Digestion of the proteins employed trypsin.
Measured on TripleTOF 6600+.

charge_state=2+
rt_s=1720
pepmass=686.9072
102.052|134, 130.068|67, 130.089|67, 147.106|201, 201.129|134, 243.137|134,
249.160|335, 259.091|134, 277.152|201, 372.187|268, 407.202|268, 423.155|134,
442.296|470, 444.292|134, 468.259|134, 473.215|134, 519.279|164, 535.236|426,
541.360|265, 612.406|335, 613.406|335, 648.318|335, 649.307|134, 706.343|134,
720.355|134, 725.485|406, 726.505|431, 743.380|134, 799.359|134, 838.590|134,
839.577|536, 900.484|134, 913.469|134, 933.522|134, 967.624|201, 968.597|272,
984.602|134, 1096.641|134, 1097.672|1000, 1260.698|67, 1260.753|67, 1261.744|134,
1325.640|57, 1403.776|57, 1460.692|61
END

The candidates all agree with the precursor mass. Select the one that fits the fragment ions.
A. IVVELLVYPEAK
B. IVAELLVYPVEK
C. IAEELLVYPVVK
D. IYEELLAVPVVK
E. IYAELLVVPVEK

Which one? D, IYEELLAVPVVK.

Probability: 0.99
Annotated peaks: 249.160 is a2, 277.152 is b2, 442.296 is y4, 535.236 is b4, 541.360 is y5, 612.406 is y6, 648.318 is b5, 725.485 is y7, 743.380 is b6-H2O, 838.590 is y8, 967.624 is y9, 1096.641 is y10